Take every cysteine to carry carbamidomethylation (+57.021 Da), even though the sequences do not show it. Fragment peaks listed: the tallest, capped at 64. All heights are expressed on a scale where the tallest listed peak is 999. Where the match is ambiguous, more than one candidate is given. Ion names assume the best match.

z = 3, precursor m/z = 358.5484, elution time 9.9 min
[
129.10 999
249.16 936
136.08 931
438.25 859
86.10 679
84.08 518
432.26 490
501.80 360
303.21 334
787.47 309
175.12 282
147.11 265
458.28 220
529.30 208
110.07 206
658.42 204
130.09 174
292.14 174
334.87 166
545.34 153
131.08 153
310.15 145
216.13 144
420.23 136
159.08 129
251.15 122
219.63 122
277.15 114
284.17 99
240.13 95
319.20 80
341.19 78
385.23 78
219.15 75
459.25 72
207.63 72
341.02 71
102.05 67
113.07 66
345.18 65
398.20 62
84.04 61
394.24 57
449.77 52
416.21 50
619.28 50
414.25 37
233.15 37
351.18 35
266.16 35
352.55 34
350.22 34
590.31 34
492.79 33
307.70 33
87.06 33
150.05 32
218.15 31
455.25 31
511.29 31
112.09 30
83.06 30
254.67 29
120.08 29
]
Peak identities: y1+ +R (175.12) | y2+ +K (303.21) | y3+ +E (432.26) | y4+ +I (545.34) | y5+ +L (658.42) | y6+ +E (787.47) | y6++ (394.24) | y7++ +K (458.28) | y8++ +S (501.80) | y8+++ (334.87) | b2+ +AS (159.08) | b4+ +KE (416.21) | b5+ +L (529.30) | y3-H2O+ (414.25) | y3-H2O++ (207.63) | y6-H2O++ (385.23) | y7-NH3++ (449.77) | y8-H2O++ (492.79) | b4-H2O+ (398.20) | b5-H2O+ (511.29) | a2+ (131.08) | parent-H2O+++ (352.55) | SKE internal (345.18) | imm. E-H2O (84.04) | imm. K-NH3 (84.08) | imm. L/I (86.10) | imm. E (102.05) | imm. R-NH3 (112.09)
Ranked matches:
  ASKELIEKR, probability 99%
Modified residues: none
Theoretical neutral mass: 1072.6241 Da
Share of listed intensity explained: 43%
Source protein: Eukaryotic translation initiation factor 3 subunit B (A0A7M7GFP2)
Taxon: Nasonia vitripennis
Residues whose order the peaks leave open: none

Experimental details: Taxon: Nasonia vitripennis. The proteins had been digested by trypsin. MS used: Q Exactive HF.